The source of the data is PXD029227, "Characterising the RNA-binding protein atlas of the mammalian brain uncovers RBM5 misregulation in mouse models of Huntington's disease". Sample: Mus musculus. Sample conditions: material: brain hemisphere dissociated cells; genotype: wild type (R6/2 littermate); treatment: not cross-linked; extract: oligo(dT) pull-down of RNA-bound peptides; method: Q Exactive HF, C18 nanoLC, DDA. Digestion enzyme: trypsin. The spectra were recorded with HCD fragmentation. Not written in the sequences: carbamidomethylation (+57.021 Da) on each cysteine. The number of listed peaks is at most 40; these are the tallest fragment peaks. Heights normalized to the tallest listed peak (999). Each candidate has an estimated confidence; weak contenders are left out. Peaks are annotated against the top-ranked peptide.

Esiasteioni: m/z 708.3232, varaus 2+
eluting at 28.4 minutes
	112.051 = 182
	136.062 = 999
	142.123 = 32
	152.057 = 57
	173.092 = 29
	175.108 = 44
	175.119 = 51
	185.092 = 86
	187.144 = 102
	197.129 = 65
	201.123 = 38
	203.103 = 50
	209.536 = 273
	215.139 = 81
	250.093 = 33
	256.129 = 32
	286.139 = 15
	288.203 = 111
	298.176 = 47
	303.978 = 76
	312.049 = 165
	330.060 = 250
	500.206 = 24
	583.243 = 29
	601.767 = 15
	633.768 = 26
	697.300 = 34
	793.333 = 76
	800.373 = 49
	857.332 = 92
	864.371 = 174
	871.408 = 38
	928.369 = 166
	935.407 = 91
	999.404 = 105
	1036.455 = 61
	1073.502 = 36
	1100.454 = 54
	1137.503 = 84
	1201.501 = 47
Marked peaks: [(175.119, "y1"), (187.144, "a2"), (197.129, "b2-H2O"), (215.139, "b2"), (288.203, "y2"), (298.176, "b3-H2O"), (500.206, "y8(2+)"), (697.300, "y5"), (793.333, "y6-CH4SO"), (857.332, "y6"), (864.371, "y7-CH4SO"), (928.369, "y7"), (935.407, "y8-CH4SO"), (999.404, "y8"), (1036.455, "y9-CH4SO"), (1100.454, "y9"), (1137.503, "y10-CH4SO"), (1201.501, "y10")]
Best candidate: ITTTAACM[Oxidation]M[Oxidation]DLR - confident, 99%
Modified residues: oxidation on M8 and oxidation on M9
Formula: C55H98N16O21S3
Calculated monoisotopic mass: 1414.6255 Da
Explained intensity: 36%
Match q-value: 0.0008
Order not shown by the fragments: I1-T2, M8-D10